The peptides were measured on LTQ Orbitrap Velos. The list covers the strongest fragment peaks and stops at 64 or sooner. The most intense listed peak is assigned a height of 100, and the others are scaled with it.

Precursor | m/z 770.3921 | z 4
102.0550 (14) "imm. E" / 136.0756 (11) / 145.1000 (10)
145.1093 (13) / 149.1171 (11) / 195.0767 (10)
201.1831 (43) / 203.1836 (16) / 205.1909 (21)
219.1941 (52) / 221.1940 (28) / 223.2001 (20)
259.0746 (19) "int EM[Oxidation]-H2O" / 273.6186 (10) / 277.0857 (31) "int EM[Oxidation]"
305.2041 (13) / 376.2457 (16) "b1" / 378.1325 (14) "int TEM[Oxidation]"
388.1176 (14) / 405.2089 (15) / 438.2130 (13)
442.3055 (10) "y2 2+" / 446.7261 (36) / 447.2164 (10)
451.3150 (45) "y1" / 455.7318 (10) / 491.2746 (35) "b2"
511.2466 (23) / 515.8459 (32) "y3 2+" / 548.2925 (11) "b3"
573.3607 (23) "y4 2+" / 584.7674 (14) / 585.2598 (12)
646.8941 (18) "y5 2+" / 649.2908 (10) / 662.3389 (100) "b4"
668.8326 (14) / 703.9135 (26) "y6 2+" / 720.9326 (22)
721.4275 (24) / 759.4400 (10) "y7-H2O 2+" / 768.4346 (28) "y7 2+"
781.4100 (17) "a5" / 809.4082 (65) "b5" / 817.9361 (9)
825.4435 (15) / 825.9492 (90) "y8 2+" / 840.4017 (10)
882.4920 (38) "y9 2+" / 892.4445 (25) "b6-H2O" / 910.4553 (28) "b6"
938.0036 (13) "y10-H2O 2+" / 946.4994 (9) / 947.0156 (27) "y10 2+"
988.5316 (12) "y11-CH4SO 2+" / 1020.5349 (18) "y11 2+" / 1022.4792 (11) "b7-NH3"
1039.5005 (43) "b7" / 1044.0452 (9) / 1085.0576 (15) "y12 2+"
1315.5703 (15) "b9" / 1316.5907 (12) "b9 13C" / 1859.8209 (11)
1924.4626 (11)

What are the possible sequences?
[iTRAQ8plex]-ADGNFTEM[Oxidation]EIDENFDFK[iTRAQ8plex]K[iTRAQ8plex]
Confidence: 99%

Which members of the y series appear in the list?
y1, y2, y3, y4, y5, y6, y7, y8, y9, y10, y11 and y12.

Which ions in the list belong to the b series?
b1, b2, b3, b4, b5, b6, b7 and b9.